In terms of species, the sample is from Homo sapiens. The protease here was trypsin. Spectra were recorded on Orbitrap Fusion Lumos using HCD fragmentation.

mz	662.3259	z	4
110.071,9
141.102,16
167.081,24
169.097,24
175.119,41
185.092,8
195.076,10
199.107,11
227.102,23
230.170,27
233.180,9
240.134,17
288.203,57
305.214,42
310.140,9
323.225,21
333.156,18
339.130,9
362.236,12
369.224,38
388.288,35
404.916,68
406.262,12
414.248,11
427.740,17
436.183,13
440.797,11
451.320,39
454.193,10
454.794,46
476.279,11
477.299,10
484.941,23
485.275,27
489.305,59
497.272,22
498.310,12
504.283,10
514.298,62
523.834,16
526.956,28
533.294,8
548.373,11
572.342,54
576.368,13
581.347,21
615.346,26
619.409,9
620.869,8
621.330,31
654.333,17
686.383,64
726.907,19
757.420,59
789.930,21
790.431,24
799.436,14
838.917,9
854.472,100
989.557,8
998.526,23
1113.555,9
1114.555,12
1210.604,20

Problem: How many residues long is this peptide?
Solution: Residues: 19.

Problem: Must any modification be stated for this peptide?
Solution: Yes, it bears a TMTpro tag on the N-terminus, a TMTpro tag on K3, phosphorylation on S4 and phosphorylation on S6.

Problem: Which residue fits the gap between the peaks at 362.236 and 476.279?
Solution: The spacing of 114.043 matches asparagine (N), whose residue mass is 114.043.

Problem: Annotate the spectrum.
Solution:
- int. PA-CO, 141.102
- int. SP-H2O, 167.081
- int. PA, 169.097
- y1, 175.119
- int. SP, 185.092
- int. TP, 199.107
- int. PE, 227.102
- int. PAA, 240.134
- y2, 288.203
- cleaved tag, 305.214
- int. PPD, 310.140
- b1, 362.236
- y8++, 427.740
- int. PPDGS, 454.193
- b3++, 454.794
- b2, 476.279
- b4-H3PO4++, 489.305
- y4-NH3, 497.272
- y4, 514.298
- y5, 615.346
- b6-H3PO4++, 621.330
- y13++, 654.333
- y6, 686.383
- y7, 757.420
- y8, 854.472
- y10, 998.526
- y11, 1113.555
- y11 iso1, 1114.555
- y12, 1210.604

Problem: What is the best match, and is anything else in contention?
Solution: [TMTpro]-GNK[TMTpro]S[Phospho]PS[Phospho]PPDGSPAATPEIR, 0.99

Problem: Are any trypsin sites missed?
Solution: Total missed: 1 (after K3).